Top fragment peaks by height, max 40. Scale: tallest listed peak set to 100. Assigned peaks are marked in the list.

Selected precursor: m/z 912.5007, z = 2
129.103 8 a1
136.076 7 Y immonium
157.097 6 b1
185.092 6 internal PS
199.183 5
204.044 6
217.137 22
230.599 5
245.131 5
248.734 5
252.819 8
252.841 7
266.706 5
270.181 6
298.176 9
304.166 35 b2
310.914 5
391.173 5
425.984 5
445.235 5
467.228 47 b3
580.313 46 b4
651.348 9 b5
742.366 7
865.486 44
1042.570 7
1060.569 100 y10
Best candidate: [+43.0058]-LFYLALPPSVFVDATK
Probability correct: 0.40
Neutral mass: 1822.987 Da

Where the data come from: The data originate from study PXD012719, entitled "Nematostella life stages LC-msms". The biological material was derived from Nematostella vectensis. Protease for the digest: trypsin. The spectra were recorded on Q Exactive. The software merged each recognised isotope cluster into one peak at charge 1.